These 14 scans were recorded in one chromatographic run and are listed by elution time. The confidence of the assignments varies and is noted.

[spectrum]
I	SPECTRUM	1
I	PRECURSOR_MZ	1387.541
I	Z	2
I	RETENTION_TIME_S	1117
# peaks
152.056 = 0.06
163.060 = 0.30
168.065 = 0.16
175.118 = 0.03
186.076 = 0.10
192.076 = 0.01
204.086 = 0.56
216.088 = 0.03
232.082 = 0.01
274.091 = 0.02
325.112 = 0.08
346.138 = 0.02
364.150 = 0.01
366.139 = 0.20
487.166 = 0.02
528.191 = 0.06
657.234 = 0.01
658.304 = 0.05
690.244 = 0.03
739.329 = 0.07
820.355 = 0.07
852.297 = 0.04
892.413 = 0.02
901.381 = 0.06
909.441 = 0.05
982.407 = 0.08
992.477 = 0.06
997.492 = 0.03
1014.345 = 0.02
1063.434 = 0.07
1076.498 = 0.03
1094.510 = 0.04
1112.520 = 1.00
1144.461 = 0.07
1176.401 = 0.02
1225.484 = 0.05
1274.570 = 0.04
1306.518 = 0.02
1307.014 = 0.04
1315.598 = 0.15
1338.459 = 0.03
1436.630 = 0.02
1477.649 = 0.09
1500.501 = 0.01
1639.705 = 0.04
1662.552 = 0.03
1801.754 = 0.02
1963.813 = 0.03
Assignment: DTFVN(+1864.63)ASR
How sure: probable
Mods: an N-glycan of composition HexNAc2Hex9 on N5
Chemical formula: C108H176N14O69
Calculated mass: 2773.0694 Da
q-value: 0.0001
Fragment annotation:
- y1, 175.12
- b3, 364.15
- b3-H2O, 346.14
- HexNAc-2H2O oxonium, 168.07
- HexNAc-H2O oxonium, 186.08
- HexNAc oxonium, 204.09
- HexHexNAc oxonium, 366.14
- Hex2HexNAc oxonium, 528.19
- Y2++, 658.30
- Y3++, 739.33
- Y4++, 820.36
- Y5++, 901.38
- Y0, 909.44
- Y1, 1112.52
- Y2, 1315.60
- Y3, 1477.65
- Y4, 1639.71
- Y5, 1801.75

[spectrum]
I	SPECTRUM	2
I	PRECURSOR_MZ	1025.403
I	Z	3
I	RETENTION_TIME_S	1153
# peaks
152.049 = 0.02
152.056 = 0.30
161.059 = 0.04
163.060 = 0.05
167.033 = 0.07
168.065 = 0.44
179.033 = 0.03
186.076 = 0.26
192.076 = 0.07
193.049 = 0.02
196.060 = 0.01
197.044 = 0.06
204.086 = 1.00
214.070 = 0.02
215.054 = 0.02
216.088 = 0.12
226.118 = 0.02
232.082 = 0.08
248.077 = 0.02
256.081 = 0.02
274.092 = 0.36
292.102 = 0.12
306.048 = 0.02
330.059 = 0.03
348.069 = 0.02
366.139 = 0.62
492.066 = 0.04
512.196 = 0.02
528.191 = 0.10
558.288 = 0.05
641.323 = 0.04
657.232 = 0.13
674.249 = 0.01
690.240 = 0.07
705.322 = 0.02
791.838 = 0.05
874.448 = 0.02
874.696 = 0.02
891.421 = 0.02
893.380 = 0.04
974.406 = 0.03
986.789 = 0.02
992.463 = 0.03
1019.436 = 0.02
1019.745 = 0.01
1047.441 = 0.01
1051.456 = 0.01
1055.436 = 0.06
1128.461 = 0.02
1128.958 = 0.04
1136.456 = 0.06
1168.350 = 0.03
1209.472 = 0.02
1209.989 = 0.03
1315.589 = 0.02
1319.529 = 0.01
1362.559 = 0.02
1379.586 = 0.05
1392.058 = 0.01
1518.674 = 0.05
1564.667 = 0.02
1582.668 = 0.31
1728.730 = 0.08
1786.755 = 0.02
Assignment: DVN(+1694.60)C(+57.02)SVM(+15.99)GPQEK
How sure: probable
Mods: an N-glycan of composition HexNAc3Hex4Fuc1NeuAc1 on N3, carbamidomethylation on C4 and oxidation on M7
Chemical formula: C119H196N20O69S2
Calculated mass: 3073.1884 Da
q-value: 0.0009
Fragment annotation:
- y5, 558.29
- y6, 705.32
- y8, 891.42
- y9, 1051.46
- y6-CH4SO, 641.32
- HexNAc-2H2O oxonium, 168.07
- HexNAc-H2O oxonium, 186.08
- HexNAc oxonium, 204.09
- NeuAc-H2O oxonium, 274.09
- NeuAc oxonium, 292.10
- HexHexNAc oxonium, 366.14
- HexHexNAcFuc oxonium, 512.20
- Hex2HexNAc oxonium, 528.19
- HexHexNAcNeuAc oxonium, 657.23
- Y1++, 791.84
- Y2++, 893.38
- Y3++, 974.41
- Y4++, 1055.44
- Y5++, 1136.46
- Y0, 1379.59
- Y1, 1582.67
- Y1+Fuc, 1728.73
- int PQ, 226.12

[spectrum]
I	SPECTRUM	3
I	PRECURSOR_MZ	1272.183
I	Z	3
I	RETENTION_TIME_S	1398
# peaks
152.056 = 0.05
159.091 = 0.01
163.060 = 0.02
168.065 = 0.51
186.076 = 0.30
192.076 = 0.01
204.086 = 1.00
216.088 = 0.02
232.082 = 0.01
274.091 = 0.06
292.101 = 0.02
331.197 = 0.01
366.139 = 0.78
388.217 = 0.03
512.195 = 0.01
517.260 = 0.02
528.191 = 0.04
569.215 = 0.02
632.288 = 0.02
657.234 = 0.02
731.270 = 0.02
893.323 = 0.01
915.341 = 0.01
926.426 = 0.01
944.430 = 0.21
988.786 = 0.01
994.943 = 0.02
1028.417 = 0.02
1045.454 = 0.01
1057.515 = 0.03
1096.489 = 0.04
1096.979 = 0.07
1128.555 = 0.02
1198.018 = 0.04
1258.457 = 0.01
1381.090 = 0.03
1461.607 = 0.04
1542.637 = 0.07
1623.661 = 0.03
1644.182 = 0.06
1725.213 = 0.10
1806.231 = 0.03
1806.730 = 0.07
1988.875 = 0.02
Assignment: WNNTGC(+57.02)QALPSQDEGPSK, glycosylated (about 1826 Da of glycan, composition uncertain)
How sure: probable
Fragment annotation:
- y3, 331.20
- y4, 388.22
- y5, 517.26
- y6, 632.29
- y9, 944.43
- y10, 1057.52
- y11, 1128.56
- b9, 1045.45
- y9-H2O, 926.43
- b8-NH3, 915.34
- b9-NH3, 1028.42
- HexNAc-2H2O oxonium, 168.07
- HexNAc-H2O oxonium, 186.08
- HexNAc oxonium, 204.09
- HexHexNAc oxonium, 366.14
- Hex2HexNAc oxonium, 528.19
- Y0++, 994.94
- Y1++, 1096.49
- Y2++, 1198.02
- Y0, 1988.88
- imm(W), 159.09

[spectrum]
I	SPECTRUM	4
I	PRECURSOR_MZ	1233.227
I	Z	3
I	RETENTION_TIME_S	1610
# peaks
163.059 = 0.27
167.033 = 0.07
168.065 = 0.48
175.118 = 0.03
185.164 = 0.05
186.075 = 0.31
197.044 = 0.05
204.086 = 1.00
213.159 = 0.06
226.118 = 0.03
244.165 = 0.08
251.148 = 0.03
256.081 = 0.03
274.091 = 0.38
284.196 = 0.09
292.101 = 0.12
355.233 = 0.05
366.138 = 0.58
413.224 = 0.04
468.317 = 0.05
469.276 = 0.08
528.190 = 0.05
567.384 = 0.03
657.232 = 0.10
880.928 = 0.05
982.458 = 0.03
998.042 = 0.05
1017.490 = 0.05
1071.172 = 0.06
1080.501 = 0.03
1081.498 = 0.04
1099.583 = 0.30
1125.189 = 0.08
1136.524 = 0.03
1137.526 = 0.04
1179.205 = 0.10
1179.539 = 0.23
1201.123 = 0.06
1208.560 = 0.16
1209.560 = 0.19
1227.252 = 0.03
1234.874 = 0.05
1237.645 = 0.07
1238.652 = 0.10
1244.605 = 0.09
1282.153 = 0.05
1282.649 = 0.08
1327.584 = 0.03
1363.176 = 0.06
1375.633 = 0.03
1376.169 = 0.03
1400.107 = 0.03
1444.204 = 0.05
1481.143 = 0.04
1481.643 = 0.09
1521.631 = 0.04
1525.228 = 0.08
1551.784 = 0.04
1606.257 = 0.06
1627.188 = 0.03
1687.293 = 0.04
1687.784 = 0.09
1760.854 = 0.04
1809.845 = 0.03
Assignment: LVALAVIDEKNTSVEHTR carrying about 1703 Da of N-glycan of unsettled composition
How sure: probable
Fragment annotation:
- y1, 175.12
- y3, 413.22
- b2, 213.16
- b3, 284.20
- b5, 468.32
- b6, 567.38
- a2, 185.16
- HexNAc-2H2O oxonium, 168.07
- HexNAc-H2O oxonium, 186.08
- HexNAc oxonium, 204.09
- HexHexNAc oxonium, 366.14
- Hex2HexNAc oxonium, 528.19
- Y0++, 998.04
- Y1++, 1099.58
- Y2++, 1201.12
- Y3++, 1282.15
- Y4++, 1363.18
- Y5++, 1444.20
- int VALA, 355.23
- Y3++ M+1, 1282.65

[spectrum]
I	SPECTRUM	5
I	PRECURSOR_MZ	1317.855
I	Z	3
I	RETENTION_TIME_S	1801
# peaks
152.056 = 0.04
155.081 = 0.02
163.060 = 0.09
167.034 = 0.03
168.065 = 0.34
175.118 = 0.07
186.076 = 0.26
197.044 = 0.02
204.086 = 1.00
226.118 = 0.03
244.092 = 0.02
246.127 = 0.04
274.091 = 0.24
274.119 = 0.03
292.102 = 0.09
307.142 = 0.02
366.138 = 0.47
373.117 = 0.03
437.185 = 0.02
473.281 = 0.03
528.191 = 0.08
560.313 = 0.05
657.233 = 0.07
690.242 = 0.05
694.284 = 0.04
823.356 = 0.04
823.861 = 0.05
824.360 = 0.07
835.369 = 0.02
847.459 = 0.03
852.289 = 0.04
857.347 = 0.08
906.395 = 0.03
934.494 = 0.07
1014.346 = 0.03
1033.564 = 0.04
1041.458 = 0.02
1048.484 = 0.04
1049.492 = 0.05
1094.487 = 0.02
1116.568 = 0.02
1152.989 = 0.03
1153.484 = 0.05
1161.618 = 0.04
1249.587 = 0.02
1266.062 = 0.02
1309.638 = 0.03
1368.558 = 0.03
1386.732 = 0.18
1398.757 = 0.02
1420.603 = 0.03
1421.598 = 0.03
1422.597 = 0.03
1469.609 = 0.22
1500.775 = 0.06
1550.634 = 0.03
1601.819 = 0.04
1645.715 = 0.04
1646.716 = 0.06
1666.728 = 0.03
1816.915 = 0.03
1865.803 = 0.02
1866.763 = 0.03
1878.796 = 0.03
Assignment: none found

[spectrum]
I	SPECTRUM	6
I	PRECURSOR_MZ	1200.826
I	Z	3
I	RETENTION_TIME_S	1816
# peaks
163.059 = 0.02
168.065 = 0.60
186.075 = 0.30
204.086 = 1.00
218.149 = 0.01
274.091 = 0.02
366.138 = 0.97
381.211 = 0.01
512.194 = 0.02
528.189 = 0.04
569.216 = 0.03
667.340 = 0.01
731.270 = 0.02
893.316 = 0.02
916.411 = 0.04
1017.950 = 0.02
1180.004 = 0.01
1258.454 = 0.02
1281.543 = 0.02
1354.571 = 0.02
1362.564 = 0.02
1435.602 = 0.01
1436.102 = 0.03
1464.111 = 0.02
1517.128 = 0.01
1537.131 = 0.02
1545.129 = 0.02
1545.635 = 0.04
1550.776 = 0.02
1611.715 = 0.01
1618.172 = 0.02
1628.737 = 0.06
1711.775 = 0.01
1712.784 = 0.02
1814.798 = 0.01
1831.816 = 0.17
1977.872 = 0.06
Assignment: VDLEDFEN(+1971.72)NTAYAK
How sure: probable
Mods: an N-glycan of composition HexNAc5Hex5Fuc1 on N8
Chemical formula: C147H230N22O81
Calculated mass: 3599.4555 Da
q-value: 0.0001
Fragment annotation:
- y2, 218.15
- y3, 381.21
- y6, 667.34
- HexNAc-2H2O oxonium, 168.07
- HexNAc-H2O oxonium, 186.08
- HexNAc oxonium, 204.09
- HexHexNAc oxonium, 366.14
- HexHexNAcFuc oxonium, 512.19
- Hex2HexNAc oxonium, 528.19
- Y1++, 916.41
- Y2++, 1017.95
- Y4++, 1180.00
- Y0, 1628.74
- Y1, 1831.82
- Y1+Fuc, 1977.87

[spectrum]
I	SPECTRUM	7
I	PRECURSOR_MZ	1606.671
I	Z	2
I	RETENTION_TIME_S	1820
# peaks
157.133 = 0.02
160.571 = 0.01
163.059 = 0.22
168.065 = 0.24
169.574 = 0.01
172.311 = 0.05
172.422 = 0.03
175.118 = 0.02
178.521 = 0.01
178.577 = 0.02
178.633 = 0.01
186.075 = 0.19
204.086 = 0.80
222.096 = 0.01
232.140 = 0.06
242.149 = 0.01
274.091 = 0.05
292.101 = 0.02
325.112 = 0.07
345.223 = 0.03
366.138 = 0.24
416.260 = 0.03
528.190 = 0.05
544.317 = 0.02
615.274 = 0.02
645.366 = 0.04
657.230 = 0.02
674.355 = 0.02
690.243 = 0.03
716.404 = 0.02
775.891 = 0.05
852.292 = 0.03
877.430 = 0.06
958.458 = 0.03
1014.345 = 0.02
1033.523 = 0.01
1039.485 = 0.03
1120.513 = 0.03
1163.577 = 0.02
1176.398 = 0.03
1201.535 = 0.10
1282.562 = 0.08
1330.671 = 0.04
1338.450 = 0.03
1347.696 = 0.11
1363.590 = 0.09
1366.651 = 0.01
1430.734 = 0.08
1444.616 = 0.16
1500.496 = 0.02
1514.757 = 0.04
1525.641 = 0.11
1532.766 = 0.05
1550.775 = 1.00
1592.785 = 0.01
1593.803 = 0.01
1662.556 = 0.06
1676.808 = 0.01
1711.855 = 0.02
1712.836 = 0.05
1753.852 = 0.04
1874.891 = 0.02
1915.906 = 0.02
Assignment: ALGFENATQALGR, glycosylated (about 1865 Da of glycan, composition uncertain)
How sure: probable
Fragment annotation:
- y1, 175.12
- y2, 232.14
- y3, 345.22
- y4, 416.26
- y5, 544.32
- y6, 645.37
- y7, 716.40
- y11, 1163.58
- b3, 242.15
- b6-NH3, 615.27
- a2, 157.13
- HexNAc-2H2O oxonium, 168.07
- HexNAc-H2O oxonium, 186.08
- HexNAc oxonium, 204.09
- HexHexNAc oxonium, 366.14
- Hex2HexNAc oxonium, 528.19
- Y0++, 674.36
- Y1++, 775.89
- Y2++, 877.43
- Y3++, 958.46
- Y4++, 1039.49
- Y5++, 1120.51
- Y0, 1347.70
- Y1, 1550.78
- Y2, 1753.85
- Y3, 1915.91

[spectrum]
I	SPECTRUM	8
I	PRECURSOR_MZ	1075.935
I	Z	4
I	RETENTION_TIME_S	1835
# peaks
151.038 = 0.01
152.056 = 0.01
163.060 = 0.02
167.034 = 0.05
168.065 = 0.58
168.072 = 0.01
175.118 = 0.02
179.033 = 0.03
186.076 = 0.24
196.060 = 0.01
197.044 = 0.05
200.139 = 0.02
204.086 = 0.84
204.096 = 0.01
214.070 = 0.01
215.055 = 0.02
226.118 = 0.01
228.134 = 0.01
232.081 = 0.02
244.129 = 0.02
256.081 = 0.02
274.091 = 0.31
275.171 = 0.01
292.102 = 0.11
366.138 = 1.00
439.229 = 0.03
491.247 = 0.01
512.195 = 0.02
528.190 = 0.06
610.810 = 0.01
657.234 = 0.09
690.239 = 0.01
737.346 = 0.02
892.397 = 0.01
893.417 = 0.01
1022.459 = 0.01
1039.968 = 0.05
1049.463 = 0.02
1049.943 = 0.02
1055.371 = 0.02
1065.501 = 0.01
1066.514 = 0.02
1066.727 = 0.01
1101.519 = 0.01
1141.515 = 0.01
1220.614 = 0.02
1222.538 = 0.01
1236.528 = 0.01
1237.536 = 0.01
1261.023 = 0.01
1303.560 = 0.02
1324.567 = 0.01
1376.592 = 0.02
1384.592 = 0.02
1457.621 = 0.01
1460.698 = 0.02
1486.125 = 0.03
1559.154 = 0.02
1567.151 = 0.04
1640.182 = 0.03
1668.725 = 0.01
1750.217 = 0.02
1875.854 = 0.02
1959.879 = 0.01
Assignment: NIETFTC(+57.02)DTQN(+2424.87)ITYR
How sure: probable
Mods: carbamidomethylation on C7 and an N-glycan of composition HexNAc5Hex6Fuc1NeuAc1 on N11
Chemical formula: C172H274N28O96S
Calculated mass: 4299.7140 Da
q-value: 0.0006
Fragment annotation:
- y1, 175.12
- y3, 439.23
- b2, 228.13
- b11, 1324.57
- a2, 200.14
- HexNAc-2H2O oxonium, 168.07
- HexNAc-H2O oxonium, 186.08
- HexNAc oxonium, 204.09
- NeuAc-H2O oxonium, 274.09
- NeuAc oxonium, 292.10
- HexHexNAc oxonium, 366.14
- HexHexNAcFuc oxonium, 512.20
- Hex2HexNAc oxonium, 528.19
- HexHexNAcNeuAc oxonium, 657.23
- Y1++, 1039.97
- Y2++, 1141.52
- Y3++, 1222.54
- Y4++, 1303.56
- Y5++, 1384.59
- Y0, 1875.85
- int IETF, 491.25

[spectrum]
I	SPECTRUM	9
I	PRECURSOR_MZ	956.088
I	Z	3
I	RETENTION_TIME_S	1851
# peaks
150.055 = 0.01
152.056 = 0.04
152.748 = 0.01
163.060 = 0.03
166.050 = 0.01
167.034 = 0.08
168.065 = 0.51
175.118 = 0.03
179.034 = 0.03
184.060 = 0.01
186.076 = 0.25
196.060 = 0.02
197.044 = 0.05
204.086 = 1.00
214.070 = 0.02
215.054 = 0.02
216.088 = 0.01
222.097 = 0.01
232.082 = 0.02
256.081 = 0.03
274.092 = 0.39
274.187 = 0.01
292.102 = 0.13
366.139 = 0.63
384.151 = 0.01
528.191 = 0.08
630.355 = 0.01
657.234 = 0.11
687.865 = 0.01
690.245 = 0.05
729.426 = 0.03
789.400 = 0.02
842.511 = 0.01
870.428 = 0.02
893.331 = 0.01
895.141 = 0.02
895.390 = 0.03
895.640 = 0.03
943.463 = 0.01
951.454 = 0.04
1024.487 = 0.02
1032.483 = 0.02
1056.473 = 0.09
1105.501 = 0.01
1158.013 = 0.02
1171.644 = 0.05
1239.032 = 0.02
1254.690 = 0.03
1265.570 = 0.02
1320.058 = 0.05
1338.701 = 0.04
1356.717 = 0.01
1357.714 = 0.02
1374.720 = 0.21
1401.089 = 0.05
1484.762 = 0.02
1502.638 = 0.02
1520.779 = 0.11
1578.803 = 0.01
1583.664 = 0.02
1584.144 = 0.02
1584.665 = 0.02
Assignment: N(+1694.60)NTIVNELVR
How sure: probable
Mods: an N-glycan of composition HexNAc3Hex4Fuc1NeuAc1 on N1
Chemical formula: C114H192N20O64
Calculated mass: 2865.2384 Da
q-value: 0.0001
Fragment annotation:
- y1, 175.12
- y2, 274.19
- y5, 630.36
- y6, 729.43
- y7, 842.51
- HexNAc-2H2O oxonium, 168.07
- HexNAc-H2O oxonium, 186.08
- HexNAc oxonium, 204.09
- NeuAc-H2O oxonium, 274.09
- NeuAc oxonium, 292.10
- HexHexNAc oxonium, 366.14
- Hex2HexNAc oxonium, 528.19
- HexHexNAcNeuAc oxonium, 657.23
- Y1++, 687.87
- Y2++, 789.40
- Y3++, 870.43
- Y4++, 951.45
- Y5++, 1032.48
- Y0, 1171.64
- Y1, 1374.72
- Y1+Fuc, 1520.78

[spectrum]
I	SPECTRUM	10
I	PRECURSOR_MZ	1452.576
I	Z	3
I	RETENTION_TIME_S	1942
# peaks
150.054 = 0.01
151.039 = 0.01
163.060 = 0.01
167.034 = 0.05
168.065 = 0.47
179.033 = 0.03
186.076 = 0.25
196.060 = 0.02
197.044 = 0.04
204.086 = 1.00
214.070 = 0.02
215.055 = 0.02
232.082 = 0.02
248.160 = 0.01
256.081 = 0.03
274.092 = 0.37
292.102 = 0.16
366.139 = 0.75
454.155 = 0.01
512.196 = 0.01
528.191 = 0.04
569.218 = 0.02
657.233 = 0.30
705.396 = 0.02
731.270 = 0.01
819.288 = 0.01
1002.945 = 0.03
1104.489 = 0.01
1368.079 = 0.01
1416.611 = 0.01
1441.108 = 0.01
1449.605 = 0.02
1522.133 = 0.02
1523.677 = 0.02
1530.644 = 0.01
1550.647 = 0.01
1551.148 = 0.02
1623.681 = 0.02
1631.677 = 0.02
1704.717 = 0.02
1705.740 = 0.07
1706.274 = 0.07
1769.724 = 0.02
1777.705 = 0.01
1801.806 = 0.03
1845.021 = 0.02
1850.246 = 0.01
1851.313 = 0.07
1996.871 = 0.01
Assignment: TAVN(+2553.91)C(+57.02)SSDFDAC(+57.02)LITK
How sure: probable
Mods: an N-glycan of composition HexNAc5Hex5Fuc1NeuAc2 on N4, carbamidomethylation on C5 and carbamidomethylation on C12
Chemical formula: C172H279N27O98S2
Calculated mass: 4354.7120 Da
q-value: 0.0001
Fragment annotation:
- y2, 248.16
- y6, 705.40
- y12, 1416.61
- y13, 1530.64
- HexNAc-2H2O oxonium, 168.07
- HexNAc-H2O oxonium, 186.08
- HexNAc oxonium, 204.09
- NeuAc-H2O oxonium, 274.09
- NeuAc oxonium, 292.10
- HexHexNAc oxonium, 366.14
- HexHexNAcFuc oxonium, 512.20
- Hex2HexNAc oxonium, 528.19
- HexHexNAcNeuAc oxonium, 657.23
- Y1++, 1002.95
- Y2++, 1104.49
- Y0, 1801.81

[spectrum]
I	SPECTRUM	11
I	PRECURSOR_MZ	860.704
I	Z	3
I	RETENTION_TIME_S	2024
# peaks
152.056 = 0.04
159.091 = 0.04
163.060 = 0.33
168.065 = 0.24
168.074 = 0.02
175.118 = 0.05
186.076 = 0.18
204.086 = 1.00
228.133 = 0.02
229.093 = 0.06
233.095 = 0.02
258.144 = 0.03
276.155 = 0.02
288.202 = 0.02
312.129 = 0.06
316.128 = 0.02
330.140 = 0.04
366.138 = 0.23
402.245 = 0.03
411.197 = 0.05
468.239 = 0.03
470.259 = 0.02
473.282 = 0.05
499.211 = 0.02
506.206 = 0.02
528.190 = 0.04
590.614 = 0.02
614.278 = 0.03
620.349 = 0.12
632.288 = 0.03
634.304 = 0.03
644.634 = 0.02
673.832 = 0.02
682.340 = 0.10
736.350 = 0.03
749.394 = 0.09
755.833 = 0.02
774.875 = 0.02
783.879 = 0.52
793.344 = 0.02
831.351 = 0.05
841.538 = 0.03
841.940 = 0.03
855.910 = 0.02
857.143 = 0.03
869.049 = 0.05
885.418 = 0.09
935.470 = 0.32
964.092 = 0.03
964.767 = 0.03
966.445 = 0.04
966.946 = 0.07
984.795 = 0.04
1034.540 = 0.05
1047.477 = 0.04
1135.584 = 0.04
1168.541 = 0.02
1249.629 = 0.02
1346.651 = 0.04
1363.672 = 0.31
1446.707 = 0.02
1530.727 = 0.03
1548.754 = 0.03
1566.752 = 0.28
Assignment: N(+1216.42)NTVWEFANIR
How sure: probable
Mods: an N-glycan of composition HexNAc2Hex5 on N1
Chemical formula: C107H166N20O53
Calculated mass: 2579.0909 Da
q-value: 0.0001
Fragment annotation:
- y1, 175.12
- y2, 288.20
- y3, 402.25
- y4, 473.28
- y5, 620.35
- y6, 749.39
- y7, 935.47
- y7++, 468.24
- y8, 1034.54
- y9, 1135.58
- y10, 1249.63
- b2, 229.09
- b3, 330.14
- b3-H2O, 312.13
- b4-H2O, 411.20
- HexNAc-2H2O oxonium, 168.07
- HexNAc-H2O oxonium, 186.08
- HexNAc oxonium, 204.09
- HexHexNAc oxonium, 366.14
- Hex2HexNAc oxonium, 528.19
- Y2+++, 590.61
- Y3+++, 644.63
- Y0++, 682.34
- Y1++, 783.88
- Y2++, 885.42
- Y3++, 966.45
- Y4++, 1047.48
- Y0, 1363.67
- Y1, 1566.75
- int NI, 228.13
- int WE, 316.13
- imm(W), 159.09
- Y3++ M+1, 966.95

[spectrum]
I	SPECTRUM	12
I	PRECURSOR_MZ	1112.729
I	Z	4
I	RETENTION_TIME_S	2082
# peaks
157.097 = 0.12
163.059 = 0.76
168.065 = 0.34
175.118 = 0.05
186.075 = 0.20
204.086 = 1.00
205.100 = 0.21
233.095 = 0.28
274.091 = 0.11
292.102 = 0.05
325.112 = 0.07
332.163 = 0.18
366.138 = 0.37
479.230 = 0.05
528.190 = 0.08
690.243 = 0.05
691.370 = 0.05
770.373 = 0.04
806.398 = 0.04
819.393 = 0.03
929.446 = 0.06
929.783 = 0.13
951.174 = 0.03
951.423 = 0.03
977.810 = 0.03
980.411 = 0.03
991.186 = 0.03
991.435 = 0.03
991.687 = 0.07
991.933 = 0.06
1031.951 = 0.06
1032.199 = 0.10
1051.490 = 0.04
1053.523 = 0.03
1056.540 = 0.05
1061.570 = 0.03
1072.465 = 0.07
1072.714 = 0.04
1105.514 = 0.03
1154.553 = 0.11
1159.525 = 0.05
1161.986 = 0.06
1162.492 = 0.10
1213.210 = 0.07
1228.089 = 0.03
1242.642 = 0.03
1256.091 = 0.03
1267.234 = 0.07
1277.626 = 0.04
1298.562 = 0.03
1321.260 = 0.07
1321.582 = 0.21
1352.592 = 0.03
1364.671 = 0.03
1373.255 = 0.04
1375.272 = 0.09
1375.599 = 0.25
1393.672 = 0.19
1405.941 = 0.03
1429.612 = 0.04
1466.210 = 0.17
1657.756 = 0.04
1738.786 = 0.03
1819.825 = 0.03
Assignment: none found

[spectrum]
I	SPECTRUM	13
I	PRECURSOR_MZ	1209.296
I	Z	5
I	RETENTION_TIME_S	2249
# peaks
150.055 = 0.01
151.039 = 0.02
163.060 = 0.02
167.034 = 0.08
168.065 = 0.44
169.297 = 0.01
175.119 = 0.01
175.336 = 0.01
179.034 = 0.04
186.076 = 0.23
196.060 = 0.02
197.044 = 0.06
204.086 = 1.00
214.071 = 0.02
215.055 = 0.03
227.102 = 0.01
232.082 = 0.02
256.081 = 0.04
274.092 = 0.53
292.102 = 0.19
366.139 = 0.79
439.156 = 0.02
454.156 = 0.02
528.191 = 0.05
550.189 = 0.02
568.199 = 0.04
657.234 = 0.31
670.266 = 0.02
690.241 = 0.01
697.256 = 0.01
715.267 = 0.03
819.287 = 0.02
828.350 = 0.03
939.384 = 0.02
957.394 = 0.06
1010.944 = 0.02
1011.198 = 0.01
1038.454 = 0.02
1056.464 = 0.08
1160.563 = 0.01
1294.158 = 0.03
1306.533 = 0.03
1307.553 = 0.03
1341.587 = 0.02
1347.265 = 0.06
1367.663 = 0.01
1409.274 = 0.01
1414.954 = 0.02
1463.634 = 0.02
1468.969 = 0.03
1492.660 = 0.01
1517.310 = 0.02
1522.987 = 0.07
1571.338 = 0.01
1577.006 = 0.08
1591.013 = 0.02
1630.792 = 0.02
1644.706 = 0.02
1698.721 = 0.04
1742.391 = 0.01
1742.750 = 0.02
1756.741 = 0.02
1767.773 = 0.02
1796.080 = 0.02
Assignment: EGDHEFLEVPEAQEDVEATFPVHQPGN(+2204.77)YSC(+57.02)SYR isolated at M+1
How sure: probable
Mods: an N-glycan of composition HexNAc4Hex5NeuAc2 on N27 and carbamidomethylation on C30
Chemical formula: C251H374N50O120S
Calculated mass: 6040.4421 Da
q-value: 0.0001
Fragment annotation:
- y1, 175.12
- b4, 439.16
- b5, 568.20
- b6, 715.27
- b7, 828.35
- b8, 957.39
- b9, 1056.46
- b5-H2O, 550.19
- b6-H2O, 697.26
- b8-H2O, 939.38
- b9-H2O, 1038.45
- b13-H2O, 1463.63
- b27-H2O++, 1492.66
- HexNAc-2H2O oxonium, 168.07
- HexNAc-H2O oxonium, 186.08
- HexNAc oxonium, 204.09
- NeuAc-H2O oxonium, 274.09
- NeuAc oxonium, 292.10
- HexHexNAc oxonium, 366.14
- Hex2HexNAc oxonium, 528.19
- HexHexNAcNeuAc oxonium, 657.23
- Y1+++, 1347.27
- Y2+++, 1414.95
- Y3+++, 1468.97
- Y4+++, 1522.99
- Y5+++, 1577.01
- int PE, 227.10
- int PEAQED, 670.27

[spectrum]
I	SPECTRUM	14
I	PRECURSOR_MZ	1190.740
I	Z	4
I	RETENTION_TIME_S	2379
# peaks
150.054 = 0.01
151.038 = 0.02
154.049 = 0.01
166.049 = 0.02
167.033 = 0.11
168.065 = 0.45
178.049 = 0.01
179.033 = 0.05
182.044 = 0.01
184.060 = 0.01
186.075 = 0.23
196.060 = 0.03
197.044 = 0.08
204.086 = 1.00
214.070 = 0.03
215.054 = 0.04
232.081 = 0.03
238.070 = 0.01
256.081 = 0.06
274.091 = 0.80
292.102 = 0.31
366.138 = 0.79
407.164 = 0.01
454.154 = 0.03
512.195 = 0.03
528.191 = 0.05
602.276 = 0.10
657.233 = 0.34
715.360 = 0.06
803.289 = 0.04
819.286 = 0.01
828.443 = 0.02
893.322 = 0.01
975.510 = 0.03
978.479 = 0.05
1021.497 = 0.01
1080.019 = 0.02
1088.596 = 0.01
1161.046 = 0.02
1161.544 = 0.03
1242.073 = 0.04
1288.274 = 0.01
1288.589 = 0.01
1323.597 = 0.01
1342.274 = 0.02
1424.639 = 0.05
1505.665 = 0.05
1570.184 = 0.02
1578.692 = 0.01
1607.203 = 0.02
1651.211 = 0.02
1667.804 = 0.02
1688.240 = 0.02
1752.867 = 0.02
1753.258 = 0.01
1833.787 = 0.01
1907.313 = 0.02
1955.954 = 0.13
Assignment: YTGN(+3007.06)ASALFILPDQDK
How sure: probable
Mods: an N-glycan of composition HexNAc5Hex6Fuc1NeuAc3 on N4
Chemical formula: C194H307N27O109
Calculated mass: 4758.9310 Da
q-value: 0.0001
Fragment annotation:
- y5, 602.28
- y6, 715.36
- y7, 828.44
- y8, 975.51
- y9, 1088.60
- b10-NH3, 1021.50
- HexNAc-2H2O oxonium, 168.07
- HexNAc-H2O oxonium, 186.08
- HexNAc oxonium, 204.09
- NeuAc-H2O oxonium, 274.09
- NeuAc oxonium, 292.10
- HexHexNAc oxonium, 366.14
- HexHexNAcFuc oxonium, 512.20
- Hex2HexNAc oxonium, 528.19
- HexHexNAcNeuAc oxonium, 657.23
- Y1++, 978.48
- Y2++, 1080.02
- Y3++, 1161.05
- Y4++, 1242.07
- Y0, 1752.87
- Y1, 1955.95
- Y3++ M+1, 1161.54

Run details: The protein sample was treated with trypsin for digestion. The fragmentation method was HCD.